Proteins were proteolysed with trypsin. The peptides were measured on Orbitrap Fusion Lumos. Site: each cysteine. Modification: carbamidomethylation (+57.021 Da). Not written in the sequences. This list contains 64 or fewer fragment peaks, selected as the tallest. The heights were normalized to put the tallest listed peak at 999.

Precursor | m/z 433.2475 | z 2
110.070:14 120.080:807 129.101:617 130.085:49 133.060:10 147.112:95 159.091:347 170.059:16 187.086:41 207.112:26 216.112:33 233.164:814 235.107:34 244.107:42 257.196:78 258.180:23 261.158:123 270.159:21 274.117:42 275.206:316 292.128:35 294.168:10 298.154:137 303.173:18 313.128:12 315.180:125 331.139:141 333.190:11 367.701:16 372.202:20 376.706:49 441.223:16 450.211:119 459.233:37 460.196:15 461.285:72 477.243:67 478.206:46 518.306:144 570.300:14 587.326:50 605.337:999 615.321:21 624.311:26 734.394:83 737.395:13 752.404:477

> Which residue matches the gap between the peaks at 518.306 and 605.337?
With a residue mass of 87.032, serine (S) matches the gap of 87.031.

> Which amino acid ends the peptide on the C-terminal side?
The residue is lysine (K).

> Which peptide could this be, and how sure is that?
- LFSGWKK (confidence 99%)

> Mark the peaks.
120.080: F immonium | 129.101: y1-18 | 130.085: y1-17 | 147.112: y1 | 159.091: W immonium | 207.112: internal FS-28 | 216.112: internal GW-28 | 233.164: a2 | 235.107: internal FS | 244.107: internal GW | 257.196: y2-18 | 258.180: y2-17 | 261.158: b2 | 274.117: internal FSG-18 | 275.206: y2 | 292.128: internal FSG | 294.168: y5-18^2+ | 303.173: y5^2+ | 313.128: internal SGW-18 | 315.180: internal WK | 331.139: internal SGW | 367.701: y6-18^2+ | 372.202: internal GWK | 376.706: y6^2+ | 459.233: internal SGWK | 461.285: y3 | 478.206: internal FSGW | 518.306: y4 | 587.326: y5-18 | 605.337: y5 | 734.394: y6-18 | 752.404: y6

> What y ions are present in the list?
y1, y2, y3, y4, y5 and y6.

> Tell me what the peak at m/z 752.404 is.
The peak at m/z 752.404 is the ion y6, which here means the last 6 residues (FSGWKK), charge 1+.

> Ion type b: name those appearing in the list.
b2.

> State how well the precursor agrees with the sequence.
m/z (calc) = 433.2502; error = -6.1 ppm.